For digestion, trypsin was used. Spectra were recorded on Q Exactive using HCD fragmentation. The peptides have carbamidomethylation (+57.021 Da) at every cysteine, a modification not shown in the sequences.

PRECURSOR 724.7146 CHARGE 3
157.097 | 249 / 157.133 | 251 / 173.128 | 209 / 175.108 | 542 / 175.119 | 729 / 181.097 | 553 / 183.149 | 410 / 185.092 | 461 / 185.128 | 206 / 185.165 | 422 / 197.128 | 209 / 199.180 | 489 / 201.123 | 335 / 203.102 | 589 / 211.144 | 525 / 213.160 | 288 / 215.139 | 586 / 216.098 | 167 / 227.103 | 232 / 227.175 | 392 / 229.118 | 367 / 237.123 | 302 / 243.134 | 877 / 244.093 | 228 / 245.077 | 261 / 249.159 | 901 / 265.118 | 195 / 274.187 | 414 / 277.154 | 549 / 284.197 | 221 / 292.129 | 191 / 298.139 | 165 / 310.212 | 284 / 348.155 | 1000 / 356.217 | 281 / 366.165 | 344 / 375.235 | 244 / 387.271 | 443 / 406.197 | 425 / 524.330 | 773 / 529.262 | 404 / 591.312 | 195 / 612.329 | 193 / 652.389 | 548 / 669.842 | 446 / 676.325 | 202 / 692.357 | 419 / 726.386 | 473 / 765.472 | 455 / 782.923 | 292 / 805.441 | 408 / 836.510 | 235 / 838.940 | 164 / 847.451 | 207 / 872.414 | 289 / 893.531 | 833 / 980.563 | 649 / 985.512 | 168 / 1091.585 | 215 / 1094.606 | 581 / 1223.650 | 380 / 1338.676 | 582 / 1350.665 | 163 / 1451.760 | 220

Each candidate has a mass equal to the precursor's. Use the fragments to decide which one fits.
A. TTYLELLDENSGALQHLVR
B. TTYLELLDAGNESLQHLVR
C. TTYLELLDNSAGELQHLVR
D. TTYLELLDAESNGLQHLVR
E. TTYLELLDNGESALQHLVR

A, TTYLELLDENSGALQHLVR. The counts of b and y ions that match are 21 for A, 17 for B, 17 for C, 18 for D and 18 for E.

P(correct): 99%
Matched peaks:
157.133  internal AL-CO
175.108  a2
175.119  y1
185.092  b2-H2O
185.128  internal AL
185.165  internal LV-CO
199.180  internal LL-CO
201.123  internal LD-CO
203.102  b2
213.160  internal LV
215.139  internal LE-CO
216.098  internal SGA
227.175  internal LL
229.118  internal LD
237.123  internal TY-CO
243.134  internal LE
244.093  internal EN
245.077  internal DE
249.159  internal YL-CO
265.118  internal TY
274.187  y2
277.154  internal YL
348.155  b3-H2O
356.217  internal LEL
366.165  b3
387.271  y3
406.197  internal YLE
524.330  y4
612.329  y11²⁺
652.389  y5
669.842  y12²⁺
726.386  y13²⁺
765.472  y6
782.923  y14²⁺
836.510  y7
838.940  y15-NH3²⁺
847.451  y15²⁺
893.531  y8
980.563  y9
985.512  y17²⁺
1094.606  y10
1223.650  y11
1338.676  y12
1451.760  y13